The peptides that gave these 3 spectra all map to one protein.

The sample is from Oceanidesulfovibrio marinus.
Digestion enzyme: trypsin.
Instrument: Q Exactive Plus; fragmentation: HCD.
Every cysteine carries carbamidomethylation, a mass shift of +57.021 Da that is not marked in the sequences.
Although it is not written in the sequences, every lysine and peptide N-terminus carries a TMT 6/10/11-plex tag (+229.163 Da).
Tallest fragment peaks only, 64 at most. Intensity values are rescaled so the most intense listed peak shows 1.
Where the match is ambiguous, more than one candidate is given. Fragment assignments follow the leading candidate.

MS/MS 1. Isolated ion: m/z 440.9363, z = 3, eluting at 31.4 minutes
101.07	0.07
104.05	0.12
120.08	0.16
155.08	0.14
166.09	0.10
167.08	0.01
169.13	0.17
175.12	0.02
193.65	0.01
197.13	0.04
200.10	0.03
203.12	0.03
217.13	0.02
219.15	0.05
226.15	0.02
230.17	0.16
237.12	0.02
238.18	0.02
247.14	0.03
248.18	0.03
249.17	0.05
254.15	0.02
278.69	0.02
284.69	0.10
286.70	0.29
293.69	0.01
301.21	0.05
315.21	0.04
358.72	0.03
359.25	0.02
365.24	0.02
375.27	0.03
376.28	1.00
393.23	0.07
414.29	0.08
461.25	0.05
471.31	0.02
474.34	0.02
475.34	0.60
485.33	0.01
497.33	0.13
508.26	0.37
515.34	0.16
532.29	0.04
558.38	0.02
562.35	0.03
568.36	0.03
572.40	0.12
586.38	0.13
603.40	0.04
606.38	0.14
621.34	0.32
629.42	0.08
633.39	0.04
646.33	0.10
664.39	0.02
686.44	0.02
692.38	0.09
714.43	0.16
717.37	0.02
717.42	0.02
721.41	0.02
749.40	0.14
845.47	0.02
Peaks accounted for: {"376.28": "y1", "475.34": "y2", "238.18": "y2 2+", "572.40": "y3", "286.70": "y3 2+", "629.42": "y4", "315.21": "y4 2+", "393.23": "b1", "508.26": "b2", "621.34": "b3", "692.38": "b4", "749.40": "b5", "359.25": "y1-NH3", "365.24": "a1", "664.39": "a4", "721.41": "a5", "155.08": "internal GP", "169.13": "internal PV-CO", "197.13": "internal PV", "254.15": "internal GPV", "230.17": "cleaved tag"}
Call: YN[Deamidated]LAGPVK
ID confidence: almost certain
Not ruled out: nothing close

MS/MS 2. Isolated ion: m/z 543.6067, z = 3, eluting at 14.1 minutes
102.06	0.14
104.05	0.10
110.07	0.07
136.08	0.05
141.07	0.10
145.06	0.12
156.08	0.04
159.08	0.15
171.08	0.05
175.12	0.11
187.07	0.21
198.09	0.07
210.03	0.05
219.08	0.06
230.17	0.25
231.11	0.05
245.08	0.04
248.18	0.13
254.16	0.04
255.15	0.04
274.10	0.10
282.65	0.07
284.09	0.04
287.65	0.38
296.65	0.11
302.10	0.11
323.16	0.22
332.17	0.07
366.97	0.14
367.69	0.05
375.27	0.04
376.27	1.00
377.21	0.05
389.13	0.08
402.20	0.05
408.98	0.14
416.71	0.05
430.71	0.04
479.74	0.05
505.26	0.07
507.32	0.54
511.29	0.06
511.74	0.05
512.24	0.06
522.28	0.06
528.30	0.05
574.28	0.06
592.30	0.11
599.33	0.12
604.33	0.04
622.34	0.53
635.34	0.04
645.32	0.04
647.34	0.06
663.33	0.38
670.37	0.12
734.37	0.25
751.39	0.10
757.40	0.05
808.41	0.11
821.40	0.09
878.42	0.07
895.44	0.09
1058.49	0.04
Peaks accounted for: {"376.27": "y1", "507.32": "y2", "254.16": "y2 2+", "622.34": "y3", "751.39": "y4", "808.41": "y5", "895.44": "y6", "377.21": "b1", "505.26": "b2", "592.30": "b3", "663.33": "b4", "734.37": "b5", "821.40": "b6", "878.42": "b7", "604.33": "y3-H2O", "528.30": "b3-CH4SO", "574.28": "b3-H2O", "599.33": "b4-CH4SO", "645.32": "b4-H2O", "670.37": "b5-CH4SO", "757.40": "b6-CH4SO", "1058.49": "b9-CH4SO", "635.34": "a4", "141.07": "internal SA-H2O", "145.06": "internal SG", "159.08": "internal SA", "187.07": "internal GE", "245.08": "internal EN[Deamidated]", "274.10": "internal SGE", "284.09": "internal GEN[Deamidated]-H2O", "302.10": "internal GEN[Deamidated]", "389.13": "internal SGEN[Deamidated]", "102.06": "imm. E", "104.05": "imm. M", "230.17": "cleaved tag"}
Call: M[Oxidation]QSAASGEN[Deamidated]MK
ID confidence: almost certain
Not ruled out: nothing close

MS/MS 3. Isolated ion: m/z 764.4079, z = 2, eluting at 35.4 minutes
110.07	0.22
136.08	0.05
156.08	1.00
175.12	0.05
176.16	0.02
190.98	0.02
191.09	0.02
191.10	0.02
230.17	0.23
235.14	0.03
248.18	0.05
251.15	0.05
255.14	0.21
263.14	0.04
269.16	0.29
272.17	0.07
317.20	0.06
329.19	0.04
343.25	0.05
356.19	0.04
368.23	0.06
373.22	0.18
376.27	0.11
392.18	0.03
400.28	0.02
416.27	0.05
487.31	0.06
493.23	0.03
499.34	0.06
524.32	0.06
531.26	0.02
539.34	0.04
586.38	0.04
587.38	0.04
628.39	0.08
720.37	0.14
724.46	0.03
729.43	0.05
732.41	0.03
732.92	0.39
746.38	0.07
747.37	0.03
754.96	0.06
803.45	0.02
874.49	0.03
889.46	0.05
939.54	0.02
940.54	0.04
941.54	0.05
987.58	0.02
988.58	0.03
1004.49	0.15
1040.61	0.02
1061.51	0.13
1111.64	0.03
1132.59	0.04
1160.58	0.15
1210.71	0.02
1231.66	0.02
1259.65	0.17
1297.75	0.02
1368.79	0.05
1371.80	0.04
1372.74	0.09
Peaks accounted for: {"156.08": "y1", "269.16": "y2", "368.23": "y3", "524.32": "y5", "343.25": "b1", "400.28": "b2", "499.34": "b3", "628.39": "b4", "729.43": "b5", "889.46": "b6", "1004.49": "b7", "1061.51": "b8", "1160.58": "b9", "1259.65": "b10", "1372.74": "b11", "251.15": "y2-H2O", "1132.59": "a9", "1231.66": "a10", "110.07": "imm. H", "230.17": "cleaved tag"}
Call: LGVETCDGVVIH
ID confidence: almost certain
Not ruled out: nothing close

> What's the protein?
sulfate adenylyltransferase (sat, A0A6P1ZKR7).

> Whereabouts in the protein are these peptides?
YNLAGPVK (164-171), LGVETCDGVVIH (223-234), MQSAASGENMK (418-428).

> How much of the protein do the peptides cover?
They account for 31 of the protein's 428 residues (7%).